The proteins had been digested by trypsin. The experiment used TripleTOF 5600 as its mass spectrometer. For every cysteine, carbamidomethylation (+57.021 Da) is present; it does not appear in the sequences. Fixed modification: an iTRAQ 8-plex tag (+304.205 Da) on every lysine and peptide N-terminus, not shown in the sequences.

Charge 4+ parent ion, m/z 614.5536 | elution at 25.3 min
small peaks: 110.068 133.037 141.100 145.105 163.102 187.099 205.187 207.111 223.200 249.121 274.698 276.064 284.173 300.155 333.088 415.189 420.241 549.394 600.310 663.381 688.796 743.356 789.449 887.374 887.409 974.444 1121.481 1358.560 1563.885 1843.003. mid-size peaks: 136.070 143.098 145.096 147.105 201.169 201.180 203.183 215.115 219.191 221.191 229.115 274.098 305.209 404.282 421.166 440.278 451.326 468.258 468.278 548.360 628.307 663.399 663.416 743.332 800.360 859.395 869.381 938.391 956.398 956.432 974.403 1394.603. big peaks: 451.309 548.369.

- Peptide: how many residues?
  17 residues.

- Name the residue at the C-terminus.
  It is lysine (K).

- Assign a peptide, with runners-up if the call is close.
  YCDGSSFTGDVEAVDPK - secure

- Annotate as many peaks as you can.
  y2	548.369
y1	451.326
b1	468.278
b3	743.332
b6	974.403
y3	663.399
b4	800.360
b6-H2O	956.398
b10	1394.603
b5-H2O	869.381
a1	440.278
b2	628.307
a5	859.395
b7	1121.481
b5	887.374
internal-VEA	300.155
internal-CDG	333.088
a2	600.310

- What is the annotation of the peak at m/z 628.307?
  Ion: b2. m/z: 628.307. Corresponds to the first 2 residues (YC), charge 1+.

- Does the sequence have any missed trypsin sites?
  No.

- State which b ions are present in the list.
  b1, b2, b3, b4, b5, b6, b7 and b10.